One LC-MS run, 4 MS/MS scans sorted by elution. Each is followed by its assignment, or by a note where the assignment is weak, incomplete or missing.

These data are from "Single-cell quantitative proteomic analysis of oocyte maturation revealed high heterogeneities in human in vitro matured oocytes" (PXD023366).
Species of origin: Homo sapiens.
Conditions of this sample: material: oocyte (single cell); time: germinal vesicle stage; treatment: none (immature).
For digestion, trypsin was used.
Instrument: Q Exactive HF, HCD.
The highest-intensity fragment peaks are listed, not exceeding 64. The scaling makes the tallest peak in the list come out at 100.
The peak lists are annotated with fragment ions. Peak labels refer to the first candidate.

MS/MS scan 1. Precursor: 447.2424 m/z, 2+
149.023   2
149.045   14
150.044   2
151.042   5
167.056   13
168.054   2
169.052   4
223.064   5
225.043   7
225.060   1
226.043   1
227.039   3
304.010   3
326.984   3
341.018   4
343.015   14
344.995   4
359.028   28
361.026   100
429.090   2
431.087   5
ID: no confident match

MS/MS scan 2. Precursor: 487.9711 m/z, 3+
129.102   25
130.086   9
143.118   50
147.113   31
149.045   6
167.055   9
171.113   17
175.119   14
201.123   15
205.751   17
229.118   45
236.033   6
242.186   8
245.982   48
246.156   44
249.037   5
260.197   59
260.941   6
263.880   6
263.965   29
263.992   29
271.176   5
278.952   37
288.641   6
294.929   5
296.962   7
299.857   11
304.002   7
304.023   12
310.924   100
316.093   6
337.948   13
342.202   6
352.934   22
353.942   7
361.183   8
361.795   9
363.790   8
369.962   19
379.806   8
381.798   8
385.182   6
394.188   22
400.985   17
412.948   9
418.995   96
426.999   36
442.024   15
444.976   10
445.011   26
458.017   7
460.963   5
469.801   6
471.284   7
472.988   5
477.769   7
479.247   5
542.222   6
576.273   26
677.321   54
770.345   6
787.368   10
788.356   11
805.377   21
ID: no reliable match

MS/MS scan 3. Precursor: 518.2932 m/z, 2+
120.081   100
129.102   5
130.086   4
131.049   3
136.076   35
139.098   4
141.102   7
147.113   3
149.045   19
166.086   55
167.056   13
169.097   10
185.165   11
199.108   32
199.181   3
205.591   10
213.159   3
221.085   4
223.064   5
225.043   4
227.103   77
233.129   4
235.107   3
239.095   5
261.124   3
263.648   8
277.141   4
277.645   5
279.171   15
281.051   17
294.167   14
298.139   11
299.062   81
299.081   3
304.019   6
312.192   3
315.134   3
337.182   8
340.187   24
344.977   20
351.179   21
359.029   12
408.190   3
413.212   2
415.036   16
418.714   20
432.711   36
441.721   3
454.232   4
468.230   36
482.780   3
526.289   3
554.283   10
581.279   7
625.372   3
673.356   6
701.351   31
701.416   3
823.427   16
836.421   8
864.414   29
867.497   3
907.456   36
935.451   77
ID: unknown

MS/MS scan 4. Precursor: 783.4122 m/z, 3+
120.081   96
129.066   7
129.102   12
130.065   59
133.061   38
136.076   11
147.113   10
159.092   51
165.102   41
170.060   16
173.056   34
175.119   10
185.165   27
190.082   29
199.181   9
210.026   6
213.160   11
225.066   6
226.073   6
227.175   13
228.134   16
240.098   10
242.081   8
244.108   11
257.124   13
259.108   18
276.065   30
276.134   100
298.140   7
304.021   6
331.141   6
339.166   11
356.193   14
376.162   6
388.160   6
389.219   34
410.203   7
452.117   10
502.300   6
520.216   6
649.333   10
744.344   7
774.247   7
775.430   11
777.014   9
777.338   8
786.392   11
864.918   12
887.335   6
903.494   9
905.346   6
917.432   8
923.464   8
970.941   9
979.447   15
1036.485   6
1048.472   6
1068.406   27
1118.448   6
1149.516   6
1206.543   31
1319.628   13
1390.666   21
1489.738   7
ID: no peptide assigned